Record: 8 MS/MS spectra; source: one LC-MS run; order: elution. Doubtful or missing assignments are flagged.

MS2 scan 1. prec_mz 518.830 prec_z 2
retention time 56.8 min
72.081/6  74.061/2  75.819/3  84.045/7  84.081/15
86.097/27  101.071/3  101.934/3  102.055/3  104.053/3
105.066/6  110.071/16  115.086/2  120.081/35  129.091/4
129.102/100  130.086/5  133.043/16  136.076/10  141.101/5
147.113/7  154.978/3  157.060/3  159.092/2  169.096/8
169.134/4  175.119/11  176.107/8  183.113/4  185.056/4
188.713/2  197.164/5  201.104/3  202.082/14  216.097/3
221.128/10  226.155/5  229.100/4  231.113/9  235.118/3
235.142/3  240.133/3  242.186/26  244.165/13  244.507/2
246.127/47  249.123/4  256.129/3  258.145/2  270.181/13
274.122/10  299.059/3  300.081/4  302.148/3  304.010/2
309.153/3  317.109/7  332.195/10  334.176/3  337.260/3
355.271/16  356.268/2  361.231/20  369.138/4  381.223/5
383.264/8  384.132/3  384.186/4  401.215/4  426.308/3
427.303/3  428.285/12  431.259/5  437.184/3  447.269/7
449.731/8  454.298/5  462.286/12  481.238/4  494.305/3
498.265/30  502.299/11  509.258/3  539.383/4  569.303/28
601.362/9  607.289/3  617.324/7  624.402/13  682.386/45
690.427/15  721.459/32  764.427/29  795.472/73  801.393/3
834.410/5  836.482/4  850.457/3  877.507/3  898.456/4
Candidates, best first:
  IKIIAPPER | medium, 80%
  IKILAPPER | very low, 15%
Labelled peaks (first sequence): 84.05 Imm-E-H2O, 84.08 Imm-K-NH3, 86.10 Imm-L/I, 102.06 Imm-E, 175.12 y1, 242.19 b2, 337.26 b3-H2O, 355.27 b3, 384.19 y3-NH3, 401.22 y3, 426.31 int(KIIA), 462.29 y8²⁺, 481.24 y4-NH3, 498.27 y4, 569.30 y5, 682.39 y6, 795.47 y7

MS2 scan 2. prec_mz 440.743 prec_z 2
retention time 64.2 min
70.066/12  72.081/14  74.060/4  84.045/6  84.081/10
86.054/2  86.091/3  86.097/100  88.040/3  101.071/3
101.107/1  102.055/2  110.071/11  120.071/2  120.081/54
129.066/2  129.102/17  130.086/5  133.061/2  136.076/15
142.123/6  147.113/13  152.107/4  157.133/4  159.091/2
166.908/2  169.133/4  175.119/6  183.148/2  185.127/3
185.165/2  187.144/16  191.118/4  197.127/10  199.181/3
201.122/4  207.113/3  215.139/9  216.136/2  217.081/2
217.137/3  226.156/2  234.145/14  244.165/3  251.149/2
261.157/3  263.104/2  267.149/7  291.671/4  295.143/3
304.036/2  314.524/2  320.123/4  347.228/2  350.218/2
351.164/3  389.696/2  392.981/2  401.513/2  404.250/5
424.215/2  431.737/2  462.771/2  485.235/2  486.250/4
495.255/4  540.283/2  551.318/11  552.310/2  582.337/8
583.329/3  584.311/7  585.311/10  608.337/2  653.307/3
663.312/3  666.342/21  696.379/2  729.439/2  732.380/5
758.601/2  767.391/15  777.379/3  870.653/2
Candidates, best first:
  LTDFGLSK | fairly high, 95%
Elemental formula: C40H65N9O13; Intensity explained: 59%; Stretches of unproven order: none
Labelled peaks: 74.06 Imm-T, 84.08 Imm-K-NH3, 86.10 Imm-L/I, 88.04 Imm-D, 101.11 Imm-K, 120.08 Imm-F, 129.10 y1-H2O, 130.09 y1-NH3, 147.11 y1, 187.14 a2, 197.13 b2-H2O, 201.12 int(LS), 215.14 b2, 216.14 y2-H2O, 217.08 int(TD), 234.15 y2, 263.10 int(DF), 320.12 int(DFG), 347.23 y3, 404.25 y4, 431.74 parent-H2O²⁺, 551.32 y5, 666.34 y6, 767.39 y7

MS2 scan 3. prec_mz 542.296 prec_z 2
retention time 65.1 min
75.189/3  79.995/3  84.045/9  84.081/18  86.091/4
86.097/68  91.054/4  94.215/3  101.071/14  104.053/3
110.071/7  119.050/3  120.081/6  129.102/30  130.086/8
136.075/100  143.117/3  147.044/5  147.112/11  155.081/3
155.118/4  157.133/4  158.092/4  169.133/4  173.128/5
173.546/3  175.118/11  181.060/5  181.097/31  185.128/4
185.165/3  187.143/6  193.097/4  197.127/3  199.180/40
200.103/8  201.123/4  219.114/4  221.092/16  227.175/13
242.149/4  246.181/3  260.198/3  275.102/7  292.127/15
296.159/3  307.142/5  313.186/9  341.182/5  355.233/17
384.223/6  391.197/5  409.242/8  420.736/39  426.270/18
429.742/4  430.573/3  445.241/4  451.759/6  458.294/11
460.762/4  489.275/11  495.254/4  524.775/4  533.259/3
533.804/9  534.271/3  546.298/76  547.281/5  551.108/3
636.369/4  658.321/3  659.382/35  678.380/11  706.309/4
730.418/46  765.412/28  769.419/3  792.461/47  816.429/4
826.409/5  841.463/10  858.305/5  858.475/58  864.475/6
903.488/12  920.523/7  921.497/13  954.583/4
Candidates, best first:
  YQGVNLYVK | medium, 80%
Labelled peaks: 84.05 Imm-Q-NH3, 84.08 Imm-K-NH3, 86.10 Imm-L/I, 101.07 Imm-Q, 129.10 y1-H2O, 130.09 y1-NH3, 136.08 Imm-Y, 147.11 y1, 246.18 y2, 275.10 b2-NH3, 292.13 b2, 384.22 int(GVNL), 391.20 int(NLY), 409.24 y3, 460.76 y8²⁺, 636.37 y5, 658.32 b6-NH3, 792.46 y7, 903.49 y8-NH3, 920.52 y8
Likely co-fragmented peptide: YGVSGYPTLK, 2+, precursor 542.79. Ions: 221.09 b2, 260.20 y2, 458.29 y4, 678.38 y6, 765.41 y7, 864.48 y8, 921.50 y9

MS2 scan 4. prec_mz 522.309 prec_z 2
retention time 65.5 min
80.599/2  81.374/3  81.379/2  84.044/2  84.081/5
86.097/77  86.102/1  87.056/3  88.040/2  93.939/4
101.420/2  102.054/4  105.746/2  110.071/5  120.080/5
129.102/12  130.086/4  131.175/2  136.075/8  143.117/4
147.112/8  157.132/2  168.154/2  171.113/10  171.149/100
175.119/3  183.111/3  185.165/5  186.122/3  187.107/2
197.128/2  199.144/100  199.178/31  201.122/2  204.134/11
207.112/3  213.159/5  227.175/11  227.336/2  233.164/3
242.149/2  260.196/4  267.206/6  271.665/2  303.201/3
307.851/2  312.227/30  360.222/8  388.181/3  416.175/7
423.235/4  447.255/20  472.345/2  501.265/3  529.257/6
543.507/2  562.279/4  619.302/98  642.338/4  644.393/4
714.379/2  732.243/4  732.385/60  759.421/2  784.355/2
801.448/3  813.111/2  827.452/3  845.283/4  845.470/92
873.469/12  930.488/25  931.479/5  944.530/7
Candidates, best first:
  VVLIGDSGVGK | high, 98%
Elemental formula: C46H82N12O15; Intensity explained: 81%; Stretches of unproven order: none
Labelled peaks: 84.08 Imm-K-NH3, 86.10 Imm-L/I, 88.04 Imm-D, 129.10 y1-H2O, 130.09 y1-NH3, 143.12 int(IG-CO), 147.11 y1, 171.11 int(IG), 171.15 a2, 185.17 int(VL-CO), 186.12 y2-H2O, 187.11 y2-NH3, 199.14 b2, 199.18 int(LI-CO), 204.13 y2, 213.16 int(VL), 227.18 int(LI), 303.20 y3, 312.23 b3, 360.22 y4, 423.24 y9²⁺, 447.26 y5, 562.28 y6, 619.30 y7, 714.38 y8-H2O, 732.39 y8, 827.45 y9-H2O, 845.47 y9, 944.53 y10

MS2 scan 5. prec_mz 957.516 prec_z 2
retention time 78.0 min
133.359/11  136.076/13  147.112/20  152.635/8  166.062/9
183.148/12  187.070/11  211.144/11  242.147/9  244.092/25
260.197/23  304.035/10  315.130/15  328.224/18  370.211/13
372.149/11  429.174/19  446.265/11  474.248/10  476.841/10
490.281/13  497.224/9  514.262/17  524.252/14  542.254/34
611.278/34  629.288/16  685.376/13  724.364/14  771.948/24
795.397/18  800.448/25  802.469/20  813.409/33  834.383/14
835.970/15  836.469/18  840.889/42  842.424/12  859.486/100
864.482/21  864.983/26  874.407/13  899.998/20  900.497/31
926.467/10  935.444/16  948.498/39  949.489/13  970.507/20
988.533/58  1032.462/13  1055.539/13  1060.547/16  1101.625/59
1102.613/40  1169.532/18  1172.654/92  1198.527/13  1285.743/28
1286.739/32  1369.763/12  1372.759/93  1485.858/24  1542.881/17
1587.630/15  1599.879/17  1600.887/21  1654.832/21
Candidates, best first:
  DAGAGGLSLAIEGPSKTEIK | high, 99%
Elemental formula: C82H140N22O30; Intensity explained: 74%; Stretches of unproven order: P14-K16, T17-E18
Labelled peaks: 147.11 y1, 187.07 b2, 244.09 b3, 260.20 y2, 315.13 b4, 370.21 int(GPSK), 372.15 b5, 429.17 b6, 490.28 y4, 514.26 a7, 524.25 b7-H2O, 542.25 b7, 611.28 b8-H2O, 629.29 b8, 724.36 b9-H2O, 771.95 y15²⁺, 795.40 b10-H2O, 800.45 y16²⁺, 802.47 y7, 813.41 b10, 835.97 y17²⁺, 836.47 y17²⁺ 13C, 859.49 y8, 864.48 y18²⁺, 864.98 y18²⁺ 13C, 900.00 y19²⁺, 900.50 y19²⁺ 13C, 948.50 parent-H2O²⁺, 970.51 y9-H2O, 988.53 y9, 1055.54 b12, 1101.63 y10, 1172.65 y11, 1285.74 y12, 1286.74 y12 13C, 1372.76 y13, 1485.86 y14, 1542.88 y15, 1599.88 y16, 1600.89 y16 13C, 1654.83 b18

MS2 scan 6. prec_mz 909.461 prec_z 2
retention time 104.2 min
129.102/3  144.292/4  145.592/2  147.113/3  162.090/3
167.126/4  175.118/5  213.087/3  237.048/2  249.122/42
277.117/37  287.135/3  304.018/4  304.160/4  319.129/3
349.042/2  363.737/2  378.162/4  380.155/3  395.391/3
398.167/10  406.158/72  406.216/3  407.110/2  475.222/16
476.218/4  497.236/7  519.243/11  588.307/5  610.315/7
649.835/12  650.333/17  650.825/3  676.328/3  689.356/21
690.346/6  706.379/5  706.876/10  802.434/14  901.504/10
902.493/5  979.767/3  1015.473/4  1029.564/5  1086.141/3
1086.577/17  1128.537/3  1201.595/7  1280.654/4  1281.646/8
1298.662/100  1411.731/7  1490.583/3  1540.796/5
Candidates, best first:
  NYELPDGQVITIGNER | fairly high, 90%
Elemental formula: C78H124N22O28; Intensity explained: 52%; Stretches of unproven order: N1-Y2, G13-N14
Labelled peaks: 175.12 y1, 213.09 int(PD), 287.14 y2-NH3, 304.16 y2, 398.17 int(PDGQ), 475.22 y4, 588.31 y5, 610.32 int(PDGQVI), 649.84 y12²⁺, 650.33 y12²⁺ 13C, 689.36 y6, 706.38 y13²⁺, 802.43 y7, 901.50 y8, 1029.56 y9, 1086.58 y10, 1201.60 y11, 1280.65 y12-H2O, 1281.65 y12-NH3, 1298.66 y12, 1411.73 y13, 1540.80 y14

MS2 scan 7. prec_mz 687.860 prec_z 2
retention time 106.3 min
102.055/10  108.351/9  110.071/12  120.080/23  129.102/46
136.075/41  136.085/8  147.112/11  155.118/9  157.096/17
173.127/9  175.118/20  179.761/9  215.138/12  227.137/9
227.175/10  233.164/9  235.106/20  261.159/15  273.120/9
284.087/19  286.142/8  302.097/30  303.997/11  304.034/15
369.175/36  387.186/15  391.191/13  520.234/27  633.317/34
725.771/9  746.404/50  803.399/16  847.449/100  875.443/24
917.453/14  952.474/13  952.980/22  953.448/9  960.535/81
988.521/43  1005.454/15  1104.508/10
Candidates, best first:
  EGDILTLLESER | high, 99%
Elemental formula: C58H99N15O23; Intensity explained: 44%; Stretches of unproven order: E1-D3, S10-E11
Labelled peaks: 102.06 a1, 175.12 y1, 215.14 int(LT), 227.18 int(IL), 284.09 b3-H2O, 302.10 b3, 391.19 y3, 520.23 y4, 633.32 y5, 746.40 y6, 847.45 y7, 960.54 y8

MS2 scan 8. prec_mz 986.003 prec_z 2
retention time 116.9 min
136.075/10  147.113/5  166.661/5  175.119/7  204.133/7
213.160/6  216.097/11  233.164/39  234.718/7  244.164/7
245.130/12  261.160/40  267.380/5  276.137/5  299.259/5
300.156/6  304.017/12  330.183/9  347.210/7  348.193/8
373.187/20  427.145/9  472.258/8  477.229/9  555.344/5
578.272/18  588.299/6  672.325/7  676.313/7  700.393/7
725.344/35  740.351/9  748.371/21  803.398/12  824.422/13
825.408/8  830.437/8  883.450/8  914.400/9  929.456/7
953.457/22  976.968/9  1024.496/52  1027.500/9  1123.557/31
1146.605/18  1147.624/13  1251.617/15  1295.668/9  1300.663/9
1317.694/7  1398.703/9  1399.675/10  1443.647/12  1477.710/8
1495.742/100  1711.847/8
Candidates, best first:
  FLSQPFQVAEVFTGSEGK | fairly high, 90%
Elemental formula: C91H135N21O28; Intensity explained: 66%; Stretches of unproven order: F1-L2, G14-E16
Labelled peaks: 147.11 y1, 204.13 y2, 216.10 int(SQ), 233.16 a2, 245.13 int(PF), 261.16 b2, 300.16 int(VAE), 330.18 b3-H2O, 348.19 b3, 373.19 int(QPF), 472.26 int(PFQV), 477.23 y5, 578.27 y6, 725.34 y7, 748.37 y14²⁺, 803.40 y15-H2O²⁺, 824.42 y8, 953.46 y9, 1024.50 y10, 1123.56 y11, 1251.62 y12, 1398.70 y13, 1477.71 b13-NH3, 1495.74 y14

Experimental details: Digestion was done with trypsin. The mass spectrometer used was Q Exactive HF, with HCD as the fragmentation method.